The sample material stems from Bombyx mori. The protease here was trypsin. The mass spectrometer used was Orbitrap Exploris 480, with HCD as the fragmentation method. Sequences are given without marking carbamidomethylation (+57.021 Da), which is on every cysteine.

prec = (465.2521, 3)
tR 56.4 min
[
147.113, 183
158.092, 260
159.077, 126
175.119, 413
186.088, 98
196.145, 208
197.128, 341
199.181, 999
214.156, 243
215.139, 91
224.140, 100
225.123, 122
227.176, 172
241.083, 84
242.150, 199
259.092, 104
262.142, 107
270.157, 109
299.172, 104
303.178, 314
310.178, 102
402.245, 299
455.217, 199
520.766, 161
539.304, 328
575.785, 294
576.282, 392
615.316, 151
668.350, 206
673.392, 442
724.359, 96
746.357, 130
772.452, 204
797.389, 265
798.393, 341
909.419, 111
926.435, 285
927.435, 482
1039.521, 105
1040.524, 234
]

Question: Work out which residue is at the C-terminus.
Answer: Arginine (R).

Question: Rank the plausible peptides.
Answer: {"LLQLEEEHVQR": "confident, 99%"}

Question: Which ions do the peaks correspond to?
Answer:
| m/z | ion |
|---|---|
| 158.092 | y(1)-NH3 |
| 175.119 | y(1) |
| 199.181 | a(2) |
| 214.156 | int. LQ-CO |
| 227.176 | b(2) |
| 241.083 | int. EE-H2O |
| 242.150 | int. LQ |
| 259.092 | int. EE |
| 270.157 | y(4) 2+ |
| 303.178 | y(2) |
| 402.245 | y(3) |
| 539.304 | y(4) |
| 575.785 | y(9)-NH3 2+ |
| 576.282 | y(9)-NH3 2+ isotope |
| 668.350 | y(5) |
| 797.389 | y(6) |
| 909.419 | y(7)-NH3 |
| 926.435 | y(7) |
| 1039.521 | y(8) |

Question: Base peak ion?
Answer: m/z 199.181 corresponds to a(2), i.e. the first 2 residues (LL), charge 1+, minus CO.